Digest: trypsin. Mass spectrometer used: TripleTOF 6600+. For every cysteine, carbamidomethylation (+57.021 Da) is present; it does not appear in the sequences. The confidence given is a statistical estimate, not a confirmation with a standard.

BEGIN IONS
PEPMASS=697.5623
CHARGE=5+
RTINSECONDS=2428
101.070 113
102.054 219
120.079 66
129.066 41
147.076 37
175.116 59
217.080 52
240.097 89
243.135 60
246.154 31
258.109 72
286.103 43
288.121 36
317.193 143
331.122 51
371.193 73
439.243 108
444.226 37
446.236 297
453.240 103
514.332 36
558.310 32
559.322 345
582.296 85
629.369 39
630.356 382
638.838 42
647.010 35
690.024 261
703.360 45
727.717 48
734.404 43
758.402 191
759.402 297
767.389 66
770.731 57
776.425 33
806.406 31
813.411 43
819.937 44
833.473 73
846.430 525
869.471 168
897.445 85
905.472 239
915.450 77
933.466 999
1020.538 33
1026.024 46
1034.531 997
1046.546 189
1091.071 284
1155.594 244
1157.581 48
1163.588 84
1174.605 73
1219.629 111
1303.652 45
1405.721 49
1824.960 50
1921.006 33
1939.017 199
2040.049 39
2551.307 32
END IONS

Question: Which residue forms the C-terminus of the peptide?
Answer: The residue is arginine (R).

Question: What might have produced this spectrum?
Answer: KKASVDEFPLCIHLVSNELEQLSSEALEAAR
Match confidence: 99%
Also possible: nothing close

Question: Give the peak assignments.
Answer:
imm. Q: 101.070
imm. E: 102.054
imm. F: 120.079
y1: 175.116
internal SE: 217.080
internal EQ-H2O: 240.097
internal EL: 243.135
y2: 246.154
internal EQ: 258.109
internal SEA: 288.121
y3: 317.193
internal SNE: 331.122
b7-NH3^2+: 371.193
y4: 446.236
b8^2+: 453.240
b5: 514.332
b10^2+: 558.310
y5: 559.322
b6: 629.369
y6: 630.356
b17^3+: 647.010
b18^3+: 690.024
b19^3+: 727.717
internal PLCIHL: 734.404
b7: 758.402
y7: 759.402
b20^3+: 770.731
b21^3+: 813.411
b14^2+: 819.937
y8: 846.430
b15^2+: 869.471
b8: 905.472
y9-H2O: 915.450
y9: 933.466
b18-NH3^2+: 1026.024
b18^2+: 1034.531
y10: 1046.546
b19^2+: 1091.071
b20^2+: 1155.594
y11-NH3: 1157.581
y11: 1174.605
b21^2+: 1219.629
y12: 1303.652
b16: 1824.960
b17-H2O: 1921.006
b17: 1939.017
b22: 2551.307

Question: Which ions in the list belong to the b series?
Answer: b5, b6, b7, b8, b10, b14, b15, b16, b17, b18, b19, b20, b21 and b22.

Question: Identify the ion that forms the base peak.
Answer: What appears at m/z 933.466 is y9, namely the last 9 residues (SSEALEAAR), charge 1+.

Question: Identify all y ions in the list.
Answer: y1, y2, y3, y4, y5, y6, y7, y8, y9, y10, y11 and y12.